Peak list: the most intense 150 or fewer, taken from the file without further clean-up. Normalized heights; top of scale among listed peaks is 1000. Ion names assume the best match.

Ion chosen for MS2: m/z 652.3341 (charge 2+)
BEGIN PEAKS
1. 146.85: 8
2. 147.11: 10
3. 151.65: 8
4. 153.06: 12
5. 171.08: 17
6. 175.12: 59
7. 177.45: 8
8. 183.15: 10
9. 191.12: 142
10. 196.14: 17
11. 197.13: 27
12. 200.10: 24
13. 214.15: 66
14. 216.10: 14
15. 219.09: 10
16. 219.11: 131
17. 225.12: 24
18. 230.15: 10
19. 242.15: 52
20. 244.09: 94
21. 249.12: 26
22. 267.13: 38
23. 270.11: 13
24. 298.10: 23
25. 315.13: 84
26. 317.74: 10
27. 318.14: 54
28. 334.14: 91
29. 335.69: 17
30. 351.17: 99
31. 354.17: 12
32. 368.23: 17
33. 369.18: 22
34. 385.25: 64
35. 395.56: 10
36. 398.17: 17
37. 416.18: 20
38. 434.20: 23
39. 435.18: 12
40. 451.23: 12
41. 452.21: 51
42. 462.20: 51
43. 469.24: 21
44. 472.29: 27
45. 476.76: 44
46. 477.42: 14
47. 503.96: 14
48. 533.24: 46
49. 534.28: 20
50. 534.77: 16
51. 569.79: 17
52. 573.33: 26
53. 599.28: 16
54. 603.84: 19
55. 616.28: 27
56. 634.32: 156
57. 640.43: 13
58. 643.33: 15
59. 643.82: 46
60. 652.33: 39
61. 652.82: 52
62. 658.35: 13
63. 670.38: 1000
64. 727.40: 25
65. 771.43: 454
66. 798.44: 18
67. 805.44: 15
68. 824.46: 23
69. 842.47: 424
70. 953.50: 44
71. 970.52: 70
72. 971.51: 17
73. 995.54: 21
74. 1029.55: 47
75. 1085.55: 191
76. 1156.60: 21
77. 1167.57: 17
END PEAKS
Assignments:
y1 +R	175.12
y3 +PI	385.25
y4 +S	472.29
y5 +T	573.33
y6 +P	670.38
y6^2	335.69
y7 +T	771.43
y8 +A	842.47
y9 +Q	970.52
y10 +D	1085.55
y11 +A	1156.60
b2 +FA	219.11
b3 +D	334.14
b4 +Q	462.20
b5 +A	533.24
y3-NH3	368.23
y8-H2O	824.46
y9-NH3	953.50
y9-H2O^2	476.76
y10-H2O^2	534.28
y10-NH3^2	534.77
y11-H2O^2	569.79
b6-H2O	616.28
a2	191.12
a4	434.20
precursor-H2O^2	643.33
precursor-NH3^2	643.82
precursor^2	652.33
int. QA	200.10
int. DQ-CO	216.10
int. DQ	244.09
int. ADQ	315.13
int. DQAT	416.18
Assignment: FADQATPTSPIR
Confidence: 0.99
Modifications: none
Matched intensity: 74%
Bond coverage: 10 of 11
Protein match: Filamin-A (FLNA, P21333)
Protein positions: 852-863
Protein's organism: Homo sapiens
Neutral mass: 1302.654 Da
Peptide ends: one end was not made by the enzyme

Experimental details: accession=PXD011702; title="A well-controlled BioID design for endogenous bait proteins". The sample originates from Homo sapiens. Conditions of this sample: strain: HCT116; material: cells; treatment: doxorubicin and biotin; dose: doxorubicin 1 µM; biotin 50 µM; time: 24 h; medium: McCoy's 5A with dialyzed FBS; extract: streptavidin enrichment of biotinylated proteins. The proteins were cleaved with trypsin. The mass spectrometer used for acquisition was Q Exactive. The peak lists were processed by MaxQuant, which moves fragments of known charge to their 1+ m/z.